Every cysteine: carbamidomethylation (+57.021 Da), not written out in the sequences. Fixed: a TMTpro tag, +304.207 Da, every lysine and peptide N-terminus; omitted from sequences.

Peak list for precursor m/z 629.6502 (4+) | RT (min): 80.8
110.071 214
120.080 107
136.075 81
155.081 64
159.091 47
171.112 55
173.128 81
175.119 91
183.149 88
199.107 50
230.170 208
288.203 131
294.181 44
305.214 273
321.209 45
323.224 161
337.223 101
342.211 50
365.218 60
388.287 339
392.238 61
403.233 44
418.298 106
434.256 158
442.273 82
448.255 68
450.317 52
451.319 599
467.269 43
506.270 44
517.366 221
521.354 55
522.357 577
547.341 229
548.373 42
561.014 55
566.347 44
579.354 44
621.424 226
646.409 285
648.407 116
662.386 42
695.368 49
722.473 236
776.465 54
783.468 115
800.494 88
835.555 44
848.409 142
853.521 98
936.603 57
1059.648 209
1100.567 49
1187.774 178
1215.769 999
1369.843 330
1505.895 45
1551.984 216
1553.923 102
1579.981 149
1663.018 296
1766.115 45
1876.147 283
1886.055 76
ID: EIVHKPGPITLTVAK
ID confidence: 0.99
Mods: only the fixed ones | Explained intensity: 60% | Bonds covered: 12 of 14 | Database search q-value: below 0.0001 | Neutral mass: 2514.572 Da | Order not fixed by the main ion series: P6-G7, P8-I9
Peak labels:
110.071 214 immonium H
120.080 107 ?
136.075 81 ?
155.081 64 PG internal
159.091 47 ?
171.112 55 VA internal
173.128 81 ?
175.119 91 ?
183.149 88 ?
199.107 50 ?
230.170 208 ?
288.203 131 ?
294.181 44 ?
305.214 273 whole tag
321.209 45 ?
323.224 161 ?
337.223 101 ?
342.211 50 ?
365.218 60 PGPI internal
388.287 339 ?
392.238 61 b4^2+
403.233 44 ?
418.298 106 ?
434.256 158 b1
442.273 82 ?
448.255 68 ?
450.317 52 ?
451.319 599 y1
467.269 43 ?
506.270 44 ?
517.366 221 ?
521.354 55 ?
522.357 577 y2
547.341 229 b2
548.373 42 ?
561.014 55 b10^3+
566.347 44 ?
579.354 44 ?
621.424 226 y3
646.409 285 b3
648.407 116 b6-NH3^2+
662.386 42 ?
695.368 49 ?
722.473 236 y4
776.465 54 ?
783.468 115 b4
800.494 88 ?
835.555 44 y5
848.409 142 ?
853.521 98 ?
936.603 57 y6
1059.648 209 ?
1100.567 49 ?
1187.774 178 a5
1215.769 999 b5
1369.843 330 b7
1505.895 45 ?
1551.984 216 a9
1553.923 102 ?
1579.981 149 b9
1663.018 296 b10-H2O
1766.115 45 ?
1876.147 283 ?
1886.055 76 ?

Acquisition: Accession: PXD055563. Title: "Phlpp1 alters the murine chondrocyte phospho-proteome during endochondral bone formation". Derived from Mus musculus. Recorded for this sample: material: chondrocytes; extract: total protein (unenriched); fraction: 06. Peptides were produced with trypsin as the protease. MS/MS acquired on Orbitrap Fusion Lumos.